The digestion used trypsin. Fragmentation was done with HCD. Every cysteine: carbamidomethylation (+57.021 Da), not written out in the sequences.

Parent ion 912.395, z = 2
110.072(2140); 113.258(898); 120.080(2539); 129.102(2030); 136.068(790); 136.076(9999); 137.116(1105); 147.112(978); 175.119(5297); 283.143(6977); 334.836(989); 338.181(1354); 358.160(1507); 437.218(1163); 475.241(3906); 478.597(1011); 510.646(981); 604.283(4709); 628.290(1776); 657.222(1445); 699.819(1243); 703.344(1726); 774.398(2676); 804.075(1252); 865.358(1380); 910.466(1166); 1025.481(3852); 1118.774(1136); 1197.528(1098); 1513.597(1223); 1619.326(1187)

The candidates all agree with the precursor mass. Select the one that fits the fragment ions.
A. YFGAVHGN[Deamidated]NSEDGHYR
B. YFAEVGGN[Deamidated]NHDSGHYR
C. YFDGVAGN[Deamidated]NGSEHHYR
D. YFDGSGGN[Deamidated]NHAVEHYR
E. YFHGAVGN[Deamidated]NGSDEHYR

D (YFDGSGGN[Deamidated]NHAVEHYR).

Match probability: 0.90
Other possibilities: YFDGSGGNN[Deamidated]HAVEHYR [0.10]
Assignments (first sequence): 175.119 -> y1, 338.181 -> y2, 475.241 -> y3, 604.283 -> y4, 703.344 -> y5, 774.398 -> y6, 1025.481 -> y8, 1197.528 -> y10, 699.819 -> y13 2+, 283.143 -> a2, 110.072 -> imm(H), 120.080 -> imm(F), 136.076 -> imm(Y)